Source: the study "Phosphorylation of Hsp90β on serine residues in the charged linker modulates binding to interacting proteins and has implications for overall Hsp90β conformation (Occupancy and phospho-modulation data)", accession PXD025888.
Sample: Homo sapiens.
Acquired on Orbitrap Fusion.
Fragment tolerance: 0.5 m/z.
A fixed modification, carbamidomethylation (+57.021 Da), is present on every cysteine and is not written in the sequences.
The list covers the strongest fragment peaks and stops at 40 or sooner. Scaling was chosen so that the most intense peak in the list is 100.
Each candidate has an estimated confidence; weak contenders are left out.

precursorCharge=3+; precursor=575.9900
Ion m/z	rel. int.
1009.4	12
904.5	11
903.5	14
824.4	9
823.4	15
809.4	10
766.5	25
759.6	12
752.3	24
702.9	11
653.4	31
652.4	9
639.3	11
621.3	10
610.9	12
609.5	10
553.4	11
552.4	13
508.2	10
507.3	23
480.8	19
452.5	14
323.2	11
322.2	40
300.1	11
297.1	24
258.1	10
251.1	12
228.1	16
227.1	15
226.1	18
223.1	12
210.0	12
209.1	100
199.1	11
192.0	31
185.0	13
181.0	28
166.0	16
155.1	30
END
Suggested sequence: AHLLADMAHISGLVAAK(+8.01) (confidence 99%)
Formula: C70[13C]6H128N20[15N]2O21S; Theoretical neutral mass: 1724.9487 Da; Error: -0.3 ppm; Matched intensity: 63%; From protein: Serine hydroxymethyltransferase, mitochondrial (SHMT2, P34897); Protein positions: 246-262; Species: Homo sapiens; Neutral mass: 1724.948 Da
Fragment matches:
155.1: y1
181.0: a2
209.1: b2
226.1: y2
297.1: y3
322.2: b3
452.5: y9^2
480.8: b9^2
552.4: y16^3
609.5: b12^2
610.9: y12^2
621.3: b6
653.4: y7
702.9: y14^2
752.3: b7
759.6: y15^2
766.5: y8
823.4: b8
824.4: b8 iso1
903.5: y9